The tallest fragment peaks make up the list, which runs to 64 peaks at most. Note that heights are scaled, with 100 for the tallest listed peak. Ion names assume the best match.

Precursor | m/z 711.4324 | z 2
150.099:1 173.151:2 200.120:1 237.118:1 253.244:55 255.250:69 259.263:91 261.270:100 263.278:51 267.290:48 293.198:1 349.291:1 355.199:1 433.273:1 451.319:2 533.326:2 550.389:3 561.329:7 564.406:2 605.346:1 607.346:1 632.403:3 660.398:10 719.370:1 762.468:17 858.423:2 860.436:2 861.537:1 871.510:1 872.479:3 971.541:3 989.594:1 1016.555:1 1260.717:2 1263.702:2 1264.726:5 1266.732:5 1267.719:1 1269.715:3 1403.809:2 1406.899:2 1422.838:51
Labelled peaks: [(451.319, "y1"), (550.389, "y2"), (762.468, "y4"), (861.537, "y5"), (989.594, "y6"), (433.273, "b2"), (561.329, "b3"), (660.398, "b4"), (872.479, "b6"), (971.541, "b7"), (632.403, "a4")]
Possible identities: {"[TMTpro]-GAQVPDVK[TMTpro]": "65%", "anything else": "35%"}

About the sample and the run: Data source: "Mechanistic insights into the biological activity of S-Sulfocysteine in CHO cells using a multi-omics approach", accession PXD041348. Biological source: Cricetulus griseus. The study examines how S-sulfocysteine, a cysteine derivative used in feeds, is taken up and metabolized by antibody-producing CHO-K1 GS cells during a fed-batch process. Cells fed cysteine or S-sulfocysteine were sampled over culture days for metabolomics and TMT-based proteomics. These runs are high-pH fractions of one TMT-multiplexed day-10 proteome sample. The sample: run type: fraction series; strain: CHO-K1 GS; material: cells; extract: tryptic peptides, high pH reversed-phase fraction; fraction: fraction 3. For digestion, trypsin was used. The instrument used was timsTOF Pro.